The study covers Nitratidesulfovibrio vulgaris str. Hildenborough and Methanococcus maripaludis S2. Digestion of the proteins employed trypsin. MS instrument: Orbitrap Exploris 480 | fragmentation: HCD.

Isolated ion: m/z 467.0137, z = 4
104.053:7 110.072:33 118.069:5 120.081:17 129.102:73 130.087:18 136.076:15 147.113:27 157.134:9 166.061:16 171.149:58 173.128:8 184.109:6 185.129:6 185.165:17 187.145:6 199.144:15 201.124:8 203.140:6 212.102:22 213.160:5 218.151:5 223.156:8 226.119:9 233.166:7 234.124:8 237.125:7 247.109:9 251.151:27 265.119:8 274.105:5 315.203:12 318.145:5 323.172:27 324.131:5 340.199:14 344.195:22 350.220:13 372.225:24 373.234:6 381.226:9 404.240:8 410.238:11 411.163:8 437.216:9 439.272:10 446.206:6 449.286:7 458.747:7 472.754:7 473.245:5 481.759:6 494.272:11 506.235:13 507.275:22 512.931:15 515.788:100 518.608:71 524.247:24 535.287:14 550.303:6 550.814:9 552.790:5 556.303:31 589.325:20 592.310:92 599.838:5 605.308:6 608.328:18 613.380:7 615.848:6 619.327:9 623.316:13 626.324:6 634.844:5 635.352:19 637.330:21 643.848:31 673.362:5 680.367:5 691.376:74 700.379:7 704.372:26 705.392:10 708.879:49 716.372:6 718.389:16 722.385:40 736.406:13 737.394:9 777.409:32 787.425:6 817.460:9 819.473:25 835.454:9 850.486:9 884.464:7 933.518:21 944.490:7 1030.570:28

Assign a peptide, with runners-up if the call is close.
VVIHGESLPNKVGYGPAK [secure]

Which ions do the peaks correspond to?
y10++: 515.79
y6: 592.31
y7: 691.38
y1-H2O: 129.10
y15+++: 518.61
a2: 171.15
y14++: 708.88
b7: 722.39
immonium H: 110.07
y15++: 777.41
y16+++: 556.30
y10: 1030.57
int. IH: 251.15
y1: 147.11
b7-H2O: 704.37
y8: 819.47
y4: 372.23
int. PN: 212.10
y10-NH3++: 507.28
y10+++: 344.20
y9: 933.52
y17+++: 589.33
b6: 635.35
y1-NH3: 130.09
int. VI-CO: 185.17
b2: 199.14
immonium Y: 136.08
int. PNK: 340.20
y5: 535.29
int. VIH: 350.22
y3: 315.20
y8++: 410.24
b8-H2O: 817.46
int. IHGE: 437.22
int. GPA: 226.12
int. IH-CO: 223.16
int. HGES: 411.16
y2-NH3: 201.12
b4: 449.29
y9-NH3++: 458.75
y12++: 615.85
int. PN-CO: 184.11
int. YGP: 318.15
y2: 218.15
int. GES: 274.11
int. HGE: 324.13
int. VI: 213.16
y13++: 680.37

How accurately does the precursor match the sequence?
Theoretical m/z 467.0124; mass error +2.7 ppm.

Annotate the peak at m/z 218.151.
The peak at m/z 218.151 is the ion y2, which here means the last 2 residues (AK), charge 1+.

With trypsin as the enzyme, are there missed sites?
1 in total, after K11.